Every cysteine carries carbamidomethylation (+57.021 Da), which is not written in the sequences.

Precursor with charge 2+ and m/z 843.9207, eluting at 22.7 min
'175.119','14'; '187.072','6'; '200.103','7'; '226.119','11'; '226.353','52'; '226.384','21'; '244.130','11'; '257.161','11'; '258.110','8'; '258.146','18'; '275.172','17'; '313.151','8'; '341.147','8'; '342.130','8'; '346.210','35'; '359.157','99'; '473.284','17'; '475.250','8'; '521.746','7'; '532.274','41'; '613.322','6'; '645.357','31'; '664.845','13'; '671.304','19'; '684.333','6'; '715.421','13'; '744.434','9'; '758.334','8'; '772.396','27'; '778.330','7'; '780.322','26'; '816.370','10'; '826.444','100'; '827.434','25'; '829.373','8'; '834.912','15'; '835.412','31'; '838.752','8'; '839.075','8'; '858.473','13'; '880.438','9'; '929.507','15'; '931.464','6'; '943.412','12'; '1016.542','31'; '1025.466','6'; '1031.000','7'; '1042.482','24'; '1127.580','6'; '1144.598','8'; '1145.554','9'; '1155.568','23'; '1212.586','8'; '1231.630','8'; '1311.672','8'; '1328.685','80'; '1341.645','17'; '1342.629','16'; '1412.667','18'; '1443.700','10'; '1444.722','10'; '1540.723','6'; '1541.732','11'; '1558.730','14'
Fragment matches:
275.172: y2
346.210: y3
475.250: y4
532.274: y5
645.357: y6
744.434: y7
858.473: y8
929.507: y9
1016.542: y10
1144.598: y11
1231.630: y12
1328.685: y13
664.845: y13^2
1443.700: y14
1558.730: y15
244.130: b2
359.157: b3
671.304: b6
758.334: b7
829.373: b8
943.412: b9
1042.482: b10
521.746: b10^2
1155.568: b11
1212.586: b12
1412.667: b14
1540.723: b15
257.161: y2-18
258.146: y2-17
1127.580: y11-17
226.119: b2-18
341.147: b3-18
342.130: b3-17
1025.466: b10-17
834.912: prec-18^2
835.412: prec-17^2
187.072: int GE
200.103: int AQ
258.110: int GEA
313.151: int PSQ
1541.732: b15 iso1
Plausible peptides:
1. KDDPSQSANVLGEAQK | 0.99
Modifications: none
Error: +2.8 ppm
Intensity explained: 63%
Backbone bonds with an ion: 15 of 15
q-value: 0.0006
Organism: Staphylococcus aureus
Neutral mass: 1685.827 Da
Order not fixed by the main ion series: none

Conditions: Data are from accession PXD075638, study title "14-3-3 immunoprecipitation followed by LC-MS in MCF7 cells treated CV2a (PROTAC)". The analysed material came from Homo sapiens. Pan-14-3-3 antibody immunoprecipitation from 1 mg lysate on protein A/G magnetic beads, on-bead trypsin digestion, C18 desalting; nanoLC C18 50 cm, 68 min gradient, Orbitrap Exploris 480, DDA HCD positive mode. The sample: strain: MCF7; material: cells; extract: pan-14-3-3 immunoprecipitation. The peptides result from digestion with trypsin. Acquired on Orbitrap Exploris 480 with HCD.